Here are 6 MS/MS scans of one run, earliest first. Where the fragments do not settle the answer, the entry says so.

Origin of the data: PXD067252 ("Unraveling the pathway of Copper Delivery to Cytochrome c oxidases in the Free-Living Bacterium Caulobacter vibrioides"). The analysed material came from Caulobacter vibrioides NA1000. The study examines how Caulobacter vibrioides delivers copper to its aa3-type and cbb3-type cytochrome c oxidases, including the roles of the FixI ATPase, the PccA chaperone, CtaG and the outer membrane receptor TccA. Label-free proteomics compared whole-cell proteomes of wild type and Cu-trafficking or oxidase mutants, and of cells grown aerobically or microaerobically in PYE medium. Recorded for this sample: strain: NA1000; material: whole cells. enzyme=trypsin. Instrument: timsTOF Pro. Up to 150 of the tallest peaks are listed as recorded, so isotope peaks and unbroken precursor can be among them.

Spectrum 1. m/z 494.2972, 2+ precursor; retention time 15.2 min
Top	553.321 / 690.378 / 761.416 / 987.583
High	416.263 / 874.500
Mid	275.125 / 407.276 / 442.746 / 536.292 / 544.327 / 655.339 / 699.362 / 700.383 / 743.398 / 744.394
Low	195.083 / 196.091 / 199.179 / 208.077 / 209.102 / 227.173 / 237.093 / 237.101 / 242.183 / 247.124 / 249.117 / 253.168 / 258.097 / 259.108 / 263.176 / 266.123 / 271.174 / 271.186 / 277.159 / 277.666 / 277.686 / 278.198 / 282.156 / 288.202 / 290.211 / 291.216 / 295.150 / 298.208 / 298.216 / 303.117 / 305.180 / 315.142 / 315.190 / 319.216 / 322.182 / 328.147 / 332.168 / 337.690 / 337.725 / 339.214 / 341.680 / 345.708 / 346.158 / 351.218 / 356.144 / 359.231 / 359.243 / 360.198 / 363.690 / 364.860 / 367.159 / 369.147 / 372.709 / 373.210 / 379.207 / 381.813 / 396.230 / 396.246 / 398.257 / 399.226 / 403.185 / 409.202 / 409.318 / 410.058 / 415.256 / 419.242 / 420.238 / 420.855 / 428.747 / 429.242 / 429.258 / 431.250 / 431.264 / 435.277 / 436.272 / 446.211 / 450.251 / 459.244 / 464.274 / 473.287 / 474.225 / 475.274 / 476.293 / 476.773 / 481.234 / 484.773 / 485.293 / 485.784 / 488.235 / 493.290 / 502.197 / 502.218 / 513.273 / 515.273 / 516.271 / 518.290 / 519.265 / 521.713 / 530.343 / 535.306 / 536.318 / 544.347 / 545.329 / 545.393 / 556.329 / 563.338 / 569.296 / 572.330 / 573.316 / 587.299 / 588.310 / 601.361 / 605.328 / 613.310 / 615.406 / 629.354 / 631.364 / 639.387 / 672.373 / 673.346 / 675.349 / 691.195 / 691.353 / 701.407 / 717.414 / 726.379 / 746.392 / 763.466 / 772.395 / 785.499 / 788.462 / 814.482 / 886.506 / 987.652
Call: LLAHHGALR, probability 0.99
Elemental formula: C44H74N16O10
Theoretical neutral mass: 986.5774 Da
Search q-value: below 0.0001
Organism: Caulobacter vibrioides
Precursor neutral mass: 986.580 Da
Peak labels:
199.179 a2
209.102 AH internal
227.173 b2
266.123 HGA internal
271.174 y2-NH3
275.125 HH internal
277.159 y5^2+
277.666 b5-H2O^2+
288.202 y2
298.216 b3
359.243 y3
379.207 HGAL internal
403.185 AHHG internal
407.276 a4
416.263 y4
429.242 y8-NH3^2+
435.277 b4
459.244 LAHH internal
485.293 parent-H2O^2+
485.784 parent-NH3^2+
536.292 y5-NH3
553.321 y5
572.330 b5
601.361 a6
629.354 b6
673.346 y6-NH3
690.378 y6
700.383 b7
761.416 y7
874.500 y8
987.583 parent

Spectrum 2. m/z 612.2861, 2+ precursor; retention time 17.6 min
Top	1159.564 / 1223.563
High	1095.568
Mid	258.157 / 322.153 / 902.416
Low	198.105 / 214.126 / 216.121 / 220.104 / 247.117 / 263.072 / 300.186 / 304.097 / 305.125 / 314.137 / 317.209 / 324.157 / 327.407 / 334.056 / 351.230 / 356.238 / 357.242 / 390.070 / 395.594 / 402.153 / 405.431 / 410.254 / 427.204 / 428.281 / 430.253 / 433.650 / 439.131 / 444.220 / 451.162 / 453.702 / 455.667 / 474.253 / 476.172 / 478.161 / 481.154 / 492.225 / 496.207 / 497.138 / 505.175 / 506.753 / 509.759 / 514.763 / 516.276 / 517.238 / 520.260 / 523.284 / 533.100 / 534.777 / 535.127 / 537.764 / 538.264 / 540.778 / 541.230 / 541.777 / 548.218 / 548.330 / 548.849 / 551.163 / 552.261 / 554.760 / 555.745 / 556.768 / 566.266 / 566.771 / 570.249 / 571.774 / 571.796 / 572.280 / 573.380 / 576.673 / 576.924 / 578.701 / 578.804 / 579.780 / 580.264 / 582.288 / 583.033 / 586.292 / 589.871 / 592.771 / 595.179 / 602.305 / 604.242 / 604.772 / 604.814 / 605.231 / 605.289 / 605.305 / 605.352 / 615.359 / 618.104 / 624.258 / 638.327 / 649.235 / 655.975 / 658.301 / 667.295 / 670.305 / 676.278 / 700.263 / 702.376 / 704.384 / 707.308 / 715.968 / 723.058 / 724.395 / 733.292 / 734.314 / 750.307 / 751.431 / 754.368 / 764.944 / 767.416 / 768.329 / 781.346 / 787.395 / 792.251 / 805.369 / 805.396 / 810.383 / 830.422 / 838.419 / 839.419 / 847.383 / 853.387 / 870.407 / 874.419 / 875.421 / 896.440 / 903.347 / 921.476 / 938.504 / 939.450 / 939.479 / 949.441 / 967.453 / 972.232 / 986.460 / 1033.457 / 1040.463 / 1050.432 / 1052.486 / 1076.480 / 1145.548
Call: RGM(ox)IQGQDM(ox)R, probability 0.60 or anything else, probability 0.40
Precursor neutral mass: 1222.558 Da
Peak labels:
214.126 b2
258.157 y2-CH4SO
305.125 y2-NH3
322.153 y2
410.254 b4-CH4SO
474.253 b4
548.218 y4-NH3
602.305 b5
604.242 y5-H2O
605.231 y5-NH3
733.292 y6-NH3
750.307 y6
787.395 b7
838.419 b8-CH4SO
874.419 a8
875.421 a8 isotope
902.416 b8
1050.432 y9-NH3
1223.563 parent

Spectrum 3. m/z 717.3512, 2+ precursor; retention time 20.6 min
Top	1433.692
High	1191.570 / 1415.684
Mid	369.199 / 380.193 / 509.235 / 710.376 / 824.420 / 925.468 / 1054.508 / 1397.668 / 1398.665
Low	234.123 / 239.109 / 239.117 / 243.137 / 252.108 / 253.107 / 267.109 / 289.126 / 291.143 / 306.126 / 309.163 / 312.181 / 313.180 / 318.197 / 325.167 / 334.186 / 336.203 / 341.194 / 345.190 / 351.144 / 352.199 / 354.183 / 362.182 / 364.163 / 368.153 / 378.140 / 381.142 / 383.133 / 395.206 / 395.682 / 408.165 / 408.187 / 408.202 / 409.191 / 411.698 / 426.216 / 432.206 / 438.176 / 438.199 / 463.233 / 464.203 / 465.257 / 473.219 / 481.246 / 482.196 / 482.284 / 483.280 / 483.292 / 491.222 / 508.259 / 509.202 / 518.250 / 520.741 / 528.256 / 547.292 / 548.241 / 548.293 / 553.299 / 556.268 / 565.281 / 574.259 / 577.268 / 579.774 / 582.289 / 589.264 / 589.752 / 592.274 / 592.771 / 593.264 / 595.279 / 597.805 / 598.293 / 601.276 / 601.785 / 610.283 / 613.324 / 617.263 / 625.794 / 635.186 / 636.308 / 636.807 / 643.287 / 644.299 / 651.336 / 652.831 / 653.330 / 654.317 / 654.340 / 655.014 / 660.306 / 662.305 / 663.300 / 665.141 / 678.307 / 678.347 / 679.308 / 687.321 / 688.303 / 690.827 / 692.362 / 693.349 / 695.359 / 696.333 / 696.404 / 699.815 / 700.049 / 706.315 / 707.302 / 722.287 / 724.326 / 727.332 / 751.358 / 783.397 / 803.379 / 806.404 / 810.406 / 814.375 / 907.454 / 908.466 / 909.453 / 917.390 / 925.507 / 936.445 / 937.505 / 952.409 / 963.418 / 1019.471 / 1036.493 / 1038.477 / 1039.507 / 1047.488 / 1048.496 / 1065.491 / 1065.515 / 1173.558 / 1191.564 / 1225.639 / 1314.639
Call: ELHETNPMLGHR, probability 0.99
Elemental formula: C60H96N20O19S
Theoretical neutral mass: 1432.6881 Da
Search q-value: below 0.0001
Organism: Caulobacter vibrioides
Precursor neutral mass: 1432.688 Da
Peak labels:
243.137 b2
267.109 HE internal
312.181 y2
352.199 a3
362.182 b3-H2O
369.199 y3
380.193 b3
463.233 y8^2+
465.257 y4-NH3
482.196 HETN internal
482.284 y4
483.292 y4 isotope
491.222 b4-H2O
509.235 b4
582.289 a5
592.274 b5-H2O
610.283 b5
613.324 y5
652.831 y11^2+
653.330 y11^2+ isotope
693.349 y6-NH3
696.333 a6
706.315 b6-H2O
707.302 b6-NH3
710.376 y6
724.326 b6
824.420 y7
907.454 y8-H2O
908.466 y8-H2O isotope
925.468 y8
1036.493 y9-H2O
1047.488 b9-H2O
1048.496 b9-H2O isotope
1054.508 y9
1173.558 y10-H2O
1191.570 y10
1433.692 parent

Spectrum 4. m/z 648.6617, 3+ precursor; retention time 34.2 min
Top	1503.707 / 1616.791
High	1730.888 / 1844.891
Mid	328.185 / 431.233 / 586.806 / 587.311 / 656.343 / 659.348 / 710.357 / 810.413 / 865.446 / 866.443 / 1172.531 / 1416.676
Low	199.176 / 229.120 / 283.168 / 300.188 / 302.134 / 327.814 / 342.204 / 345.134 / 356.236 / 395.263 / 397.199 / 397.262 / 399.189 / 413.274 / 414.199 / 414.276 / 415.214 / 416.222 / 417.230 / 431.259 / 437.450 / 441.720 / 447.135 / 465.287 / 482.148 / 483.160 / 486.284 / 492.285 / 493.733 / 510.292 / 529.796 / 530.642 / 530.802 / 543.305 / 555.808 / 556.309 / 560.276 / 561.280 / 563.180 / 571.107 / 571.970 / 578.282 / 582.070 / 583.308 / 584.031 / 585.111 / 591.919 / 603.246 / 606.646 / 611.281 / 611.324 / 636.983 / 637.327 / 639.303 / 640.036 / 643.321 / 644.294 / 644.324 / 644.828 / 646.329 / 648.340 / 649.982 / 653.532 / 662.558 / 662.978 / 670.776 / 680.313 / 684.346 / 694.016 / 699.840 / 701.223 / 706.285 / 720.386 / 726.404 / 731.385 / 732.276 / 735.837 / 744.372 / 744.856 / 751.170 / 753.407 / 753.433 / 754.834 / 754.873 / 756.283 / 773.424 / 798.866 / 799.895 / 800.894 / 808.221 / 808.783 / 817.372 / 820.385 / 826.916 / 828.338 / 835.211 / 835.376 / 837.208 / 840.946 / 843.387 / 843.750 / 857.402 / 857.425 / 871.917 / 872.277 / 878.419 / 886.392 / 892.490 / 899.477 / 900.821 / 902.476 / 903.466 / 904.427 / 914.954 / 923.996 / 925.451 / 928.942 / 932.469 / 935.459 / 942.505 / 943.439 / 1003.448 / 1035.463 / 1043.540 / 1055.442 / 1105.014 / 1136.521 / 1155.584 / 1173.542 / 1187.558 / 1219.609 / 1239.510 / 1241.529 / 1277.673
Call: VDLLSEDDREIVEGQAR, probability 0.99
Elemental formula: C80H134N24O32
Theoretical neutral mass: 1942.9596 Da
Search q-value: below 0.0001
Organism: Caulobacter vibrioides
Precursor neutral mass: 1942.963 Da
Peak labels:
229.120 DL internal
300.188 a3
328.185 b3
342.204 DLL internal
414.199 VEGQ internal
431.233 y4
447.135 SEDD internal
510.292 b5-H2O
560.276 y5
578.282 y10-NH3^2+
586.806 y10^2+
587.311 y10^2+ isotope
643.321 b11^2+
644.324 y11^2+
644.828 y11^2+ isotope
659.348 y6
684.346 b12-NH3^2+
699.840 y12-H2O^2+
799.895 y14-H2O^2+
865.446 y15^2+
1155.584 y10-NH3
1172.531 b10
1173.542 b10 isotope
1416.676 y12
1503.707 y13
1616.791 y14
1844.891 y16

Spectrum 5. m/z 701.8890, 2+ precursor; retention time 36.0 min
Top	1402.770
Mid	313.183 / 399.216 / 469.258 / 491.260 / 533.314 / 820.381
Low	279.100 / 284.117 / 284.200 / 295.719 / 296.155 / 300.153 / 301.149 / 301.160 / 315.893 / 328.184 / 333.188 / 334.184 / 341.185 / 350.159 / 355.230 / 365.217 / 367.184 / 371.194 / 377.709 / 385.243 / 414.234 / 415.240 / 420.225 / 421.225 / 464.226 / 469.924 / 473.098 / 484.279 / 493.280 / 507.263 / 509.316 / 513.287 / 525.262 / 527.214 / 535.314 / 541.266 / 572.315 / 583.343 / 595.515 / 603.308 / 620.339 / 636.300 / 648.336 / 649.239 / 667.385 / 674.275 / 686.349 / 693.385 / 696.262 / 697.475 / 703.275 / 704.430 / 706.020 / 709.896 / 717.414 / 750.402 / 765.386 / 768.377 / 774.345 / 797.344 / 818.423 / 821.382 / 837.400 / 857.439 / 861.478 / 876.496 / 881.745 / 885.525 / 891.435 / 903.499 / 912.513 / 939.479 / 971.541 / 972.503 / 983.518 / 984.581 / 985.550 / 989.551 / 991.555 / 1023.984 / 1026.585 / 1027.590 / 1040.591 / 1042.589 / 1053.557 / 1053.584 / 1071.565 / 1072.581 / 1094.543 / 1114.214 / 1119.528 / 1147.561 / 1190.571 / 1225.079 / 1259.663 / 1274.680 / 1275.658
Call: KGDLQGSLLASWK, probability 0.90
Elemental formula: C63H103N17O19
Theoretical neutral mass: 1401.7616 Da
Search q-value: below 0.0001
Organism: Caulobacter vibrioides
Precursor neutral mass: 1401.763 Da
Peak labels:
301.149 b3
333.188 y2
414.234 b4
415.240 b4 isotope
420.225 y3
421.225 y3 isotope
491.260 y4
525.262 b5-NH3
686.349 b7
693.385 parent-NH3^2+
861.478 y8
912.513 b9
971.541 y9-H2O
972.503 y9-NH3
989.551 y9
1053.557 b11-NH3
1274.680 y12
1402.770 parent

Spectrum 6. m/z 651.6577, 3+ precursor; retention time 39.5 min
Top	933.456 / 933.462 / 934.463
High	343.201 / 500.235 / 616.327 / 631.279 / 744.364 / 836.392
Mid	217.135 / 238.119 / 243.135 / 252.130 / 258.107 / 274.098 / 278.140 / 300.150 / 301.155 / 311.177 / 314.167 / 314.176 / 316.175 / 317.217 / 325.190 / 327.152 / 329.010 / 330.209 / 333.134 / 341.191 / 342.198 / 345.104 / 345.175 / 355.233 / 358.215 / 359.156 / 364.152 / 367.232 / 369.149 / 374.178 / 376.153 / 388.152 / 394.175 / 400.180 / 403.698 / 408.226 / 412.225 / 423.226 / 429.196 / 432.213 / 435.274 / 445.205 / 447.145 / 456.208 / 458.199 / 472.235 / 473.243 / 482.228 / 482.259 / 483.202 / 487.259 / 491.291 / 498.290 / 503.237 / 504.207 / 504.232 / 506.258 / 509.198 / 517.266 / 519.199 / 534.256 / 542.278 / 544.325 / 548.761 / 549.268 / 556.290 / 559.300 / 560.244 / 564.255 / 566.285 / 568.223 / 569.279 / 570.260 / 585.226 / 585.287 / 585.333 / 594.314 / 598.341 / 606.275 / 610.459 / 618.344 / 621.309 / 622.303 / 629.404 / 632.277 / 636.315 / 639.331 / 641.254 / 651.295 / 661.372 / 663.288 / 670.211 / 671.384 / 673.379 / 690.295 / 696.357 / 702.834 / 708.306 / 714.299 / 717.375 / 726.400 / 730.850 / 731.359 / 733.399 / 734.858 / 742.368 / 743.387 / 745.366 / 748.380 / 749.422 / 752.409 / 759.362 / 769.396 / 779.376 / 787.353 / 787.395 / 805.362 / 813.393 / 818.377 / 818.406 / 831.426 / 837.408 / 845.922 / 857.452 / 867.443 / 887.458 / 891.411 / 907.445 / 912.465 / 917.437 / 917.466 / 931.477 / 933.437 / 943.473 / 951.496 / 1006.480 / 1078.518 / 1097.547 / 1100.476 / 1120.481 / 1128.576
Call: IMIEADALYPGYGFAGHK, probability 0.90
Elemental formula: C91H133N21O25S
Theoretical neutral mass: 1951.9502 Da
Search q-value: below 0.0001
Organism: Caulobacter vibrioides
Precursor neutral mass: 1951.951 Da
Peak labels:
217.135 a2
258.107 ADA internal
300.150 y6-NH3^2+
341.191 y3
358.215 b3
412.225 y4
429.196 IEAD internal
487.259 b4
542.278 y5-NH3
548.761 y10^2+
559.300 y5
616.327 y6
744.364 b7
745.366 b7 isotope
779.376 y7
836.392 y8
845.922 y16-H2O^2+
857.452 b8
933.456 y9